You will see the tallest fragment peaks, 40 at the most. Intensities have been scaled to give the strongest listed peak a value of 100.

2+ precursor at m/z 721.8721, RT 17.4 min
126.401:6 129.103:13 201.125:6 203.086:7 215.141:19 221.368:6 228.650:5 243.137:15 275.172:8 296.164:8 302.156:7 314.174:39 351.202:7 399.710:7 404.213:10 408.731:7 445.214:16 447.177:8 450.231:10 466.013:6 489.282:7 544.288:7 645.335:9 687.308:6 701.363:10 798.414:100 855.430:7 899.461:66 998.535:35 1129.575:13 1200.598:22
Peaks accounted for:
489.28	y4
701.36	y6
798.41	y7
399.71	y7^2
899.46	y8
450.23	y8^2
998.54	y9
1129.58	y10
1200.60	y11
243.14	b2
314.17	b3
445.21	b4
544.29	b5
645.34	b6
129.10	y1-18
296.16	b3-18
215.14	a2
201.13	int. VT
203.09	int. AM
302.16	int. AMV
Sequence: EIAMVTPPDREGK (confident, 99%)
Formula: C61H103N17O21S; Theoretical neutral mass: 1441.7235 Da; Precursor mass error: +4.2 ppm; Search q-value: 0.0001; Source protein: Histidinol dehydrogenase (hisD, A0A1M6IUS5)

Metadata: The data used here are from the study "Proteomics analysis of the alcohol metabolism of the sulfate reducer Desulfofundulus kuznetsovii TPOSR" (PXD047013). Source organism: Desulfofundulus sp. TPOSR. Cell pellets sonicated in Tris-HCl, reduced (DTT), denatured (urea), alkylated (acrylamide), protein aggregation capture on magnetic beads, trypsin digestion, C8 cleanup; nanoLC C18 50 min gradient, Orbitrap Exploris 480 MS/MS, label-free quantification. Recorded for this sample: strain: TPOSR (DSM 110707); genome: GCF_011393055.1; material: cells; treatment: lactate (20 mM) as electron donor; time: mid-exponential phase. Protein digestion was performed with trypsin. Acquired on Orbitrap Exploris 480 with HCD.